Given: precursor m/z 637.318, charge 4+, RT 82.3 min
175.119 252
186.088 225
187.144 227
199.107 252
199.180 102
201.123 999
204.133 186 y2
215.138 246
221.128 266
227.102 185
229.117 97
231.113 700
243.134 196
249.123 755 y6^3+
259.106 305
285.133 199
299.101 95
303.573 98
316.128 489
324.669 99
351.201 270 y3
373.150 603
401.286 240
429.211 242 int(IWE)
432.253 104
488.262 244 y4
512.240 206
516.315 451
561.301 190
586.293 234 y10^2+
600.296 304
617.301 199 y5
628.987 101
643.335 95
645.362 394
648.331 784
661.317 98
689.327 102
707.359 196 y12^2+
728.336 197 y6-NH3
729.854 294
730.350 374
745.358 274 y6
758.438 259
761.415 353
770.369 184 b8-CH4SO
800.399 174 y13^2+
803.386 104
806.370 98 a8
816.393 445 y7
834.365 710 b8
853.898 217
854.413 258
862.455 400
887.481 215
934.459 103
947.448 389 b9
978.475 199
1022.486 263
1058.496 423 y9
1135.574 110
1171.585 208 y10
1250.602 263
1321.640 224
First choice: SM[+15.9949]GGKEDLIWELLNQAQEHFGK (confidence 0.90)
Molecular formula: C112H172N30O36S
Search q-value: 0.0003
Residues whose order the peaks leave open: S1-L8, E11-L12, N14-Q15, G21-K22

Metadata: Species sampled: Homo sapiens. Sample conditions: material: aortic valve leaflet; extract: 4 M guanidine hydrochloride extract (core matrisome), deglycosylated. Proteolysis was carried out with trypsin. Tandem mass spectra were obtained on Q Exactive HF by means of HCD fragmentation.